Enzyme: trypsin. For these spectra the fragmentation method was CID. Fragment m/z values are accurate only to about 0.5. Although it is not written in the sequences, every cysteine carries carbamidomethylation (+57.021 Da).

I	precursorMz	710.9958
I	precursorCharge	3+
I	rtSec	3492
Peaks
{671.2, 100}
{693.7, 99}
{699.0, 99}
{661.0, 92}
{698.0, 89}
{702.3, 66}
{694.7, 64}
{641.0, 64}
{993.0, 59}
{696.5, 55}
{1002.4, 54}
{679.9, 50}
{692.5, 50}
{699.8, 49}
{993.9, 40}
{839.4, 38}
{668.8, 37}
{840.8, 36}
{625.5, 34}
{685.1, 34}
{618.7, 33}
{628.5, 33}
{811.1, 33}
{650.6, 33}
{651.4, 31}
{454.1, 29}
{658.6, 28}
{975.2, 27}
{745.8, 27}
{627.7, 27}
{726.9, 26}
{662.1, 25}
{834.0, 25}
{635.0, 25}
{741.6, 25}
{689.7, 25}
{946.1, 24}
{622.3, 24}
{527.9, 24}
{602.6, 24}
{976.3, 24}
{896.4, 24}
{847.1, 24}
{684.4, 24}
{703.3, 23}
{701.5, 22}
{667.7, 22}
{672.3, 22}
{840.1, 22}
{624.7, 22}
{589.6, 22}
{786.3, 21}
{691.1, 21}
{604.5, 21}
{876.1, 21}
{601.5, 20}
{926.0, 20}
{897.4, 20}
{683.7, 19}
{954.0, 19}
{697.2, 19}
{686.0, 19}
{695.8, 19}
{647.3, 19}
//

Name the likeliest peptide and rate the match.
KEFGVDSLVDDDLGSDYEK, probability 0.99

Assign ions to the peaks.
641.0 [y5+], 698.0 [y6+], 811.1 [y7+], 628.5 [y11++], 685.1 [y12++], 1002.4 [y18++], 876.1 [b8+], 975.2 [b9+], 661.0 [b12++], 745.8 [b14++], 993.0 [b18++]

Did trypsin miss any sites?
Yes, 1; the enzyme did not cut after K1.

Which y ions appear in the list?
y5, y6, y7, y11, y12 and y18.

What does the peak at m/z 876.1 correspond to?
Peak m/z 876.1 -> b8+: the first 8 residues (KEFGVDSL), charge 1+.

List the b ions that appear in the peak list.
b8, b9, b12, b14 and b18.